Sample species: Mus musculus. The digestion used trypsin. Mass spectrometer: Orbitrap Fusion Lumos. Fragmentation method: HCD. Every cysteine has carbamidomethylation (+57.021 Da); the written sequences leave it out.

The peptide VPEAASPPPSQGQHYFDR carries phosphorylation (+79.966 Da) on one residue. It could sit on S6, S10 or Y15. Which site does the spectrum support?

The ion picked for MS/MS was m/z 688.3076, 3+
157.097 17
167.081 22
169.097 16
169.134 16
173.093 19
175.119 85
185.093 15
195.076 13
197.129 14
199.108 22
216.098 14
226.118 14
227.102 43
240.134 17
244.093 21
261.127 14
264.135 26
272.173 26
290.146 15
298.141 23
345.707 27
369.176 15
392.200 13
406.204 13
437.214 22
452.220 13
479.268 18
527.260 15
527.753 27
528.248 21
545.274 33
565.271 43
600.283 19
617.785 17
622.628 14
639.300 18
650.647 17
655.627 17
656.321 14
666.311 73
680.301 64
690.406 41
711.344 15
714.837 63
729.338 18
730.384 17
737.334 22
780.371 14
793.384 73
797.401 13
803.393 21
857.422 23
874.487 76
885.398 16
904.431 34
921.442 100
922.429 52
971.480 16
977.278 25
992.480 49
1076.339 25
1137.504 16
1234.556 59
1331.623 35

The modification is located at S6, i.e. VPEAAS(ph)PPPSQGQHYFDR. Checked against y11 2+ at 666.311, y12 2+ at 714.837 and y10 at 1234.556: S6 fits, no fit for S10. Agreement with y11 2+ at 666.311, y12 2+ at 714.837 and y10 at 1234.556 is found for S6 but not for Y15.

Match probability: 0.99
Assignments: 169.134 is a2, 175.119 is y1, 197.129 is b2, 290.146 is y2, 298.141 is internal PEA, 369.176 is y5 2+, 437.214 is y3, 600.283 is y4, 617.785 is y10 2+, 666.311 is y11 2+, 714.837 is y12 2+, 737.334 is y5, 922.429 is y7, 1137.504 is y9, 1234.556 is y10, 1331.623 is y11